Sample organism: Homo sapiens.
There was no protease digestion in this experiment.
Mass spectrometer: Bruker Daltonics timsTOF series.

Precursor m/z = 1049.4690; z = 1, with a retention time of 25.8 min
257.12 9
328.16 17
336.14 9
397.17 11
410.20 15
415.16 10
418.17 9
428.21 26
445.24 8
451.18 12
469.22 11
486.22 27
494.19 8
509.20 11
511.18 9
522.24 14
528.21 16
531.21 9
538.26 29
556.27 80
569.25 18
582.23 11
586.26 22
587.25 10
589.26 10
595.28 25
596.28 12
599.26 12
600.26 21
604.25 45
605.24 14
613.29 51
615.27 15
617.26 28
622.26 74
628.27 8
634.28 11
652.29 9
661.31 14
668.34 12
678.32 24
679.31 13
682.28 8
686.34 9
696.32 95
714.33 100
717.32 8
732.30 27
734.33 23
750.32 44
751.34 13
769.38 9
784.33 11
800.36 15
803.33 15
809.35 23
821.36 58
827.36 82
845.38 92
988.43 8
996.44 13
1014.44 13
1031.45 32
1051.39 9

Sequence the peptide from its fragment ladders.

From precursor m/z 1049.4690 and charge 1+, the neutral mass comes to 1048.462 Da.

Starting from water plus a proton (19.018), the y series reads from the C-terminus:
y2 336.14: +317.12 = tentatively M + W, order unknown
y ion 622.26: +286.12 = an open gap
y ion 750.32: +128.06 = Q
y ion 821.36: +71.04 = A
From: last y ion; to: whole peptide (MH+); difference: 228.11 = tentatively D + L/I, or E + V, or M + P, order unknown

Beginning at a proton (1.007), read the b ions from the N-terminus:
b ion 428.21: +427.20 = an open gap
b ion 556.27: +128.06 = Q
b ion 613.29: +57.02 = G
b ion 714.33: +101.04 = T
b ion 845.38: +131.05 = M
Going from the last b ion to the whole peptide (MH+ minus water): 186.08 = W

Partial sequence: <228.11>AQQGTMW.

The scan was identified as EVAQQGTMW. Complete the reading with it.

EV weighs 228.111, for the gap of 228.11.
The peptide's calculated mass is 1048.465 Da.

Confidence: high, 99%
What each peak is: 714.33 is b7, 696.32 is b7-H2O, 845.38 is b8, 827.36 is b8-H2O, 556.27 is b5, 622.26 is y5, 821.36 is y7, 613.29 is b6, 604.25 is y5-H2O, 750.32 is y6, 1031.45 is prec-H2O, 538.26 is b5-H2O, 732.30 is y6-H2O, 428.21 is b4, 595.28 is b6-H2O, 328.16 is int(AQQ), 803.33 is y7-H2O, 410.20 is b4-H2O, 605.24 is y5-NH3, 596.28 is b6-H2O iso1, 686.34 is a7, 257.12 is int(QQ), 418.17 is int(QGTM), 336.14 is y2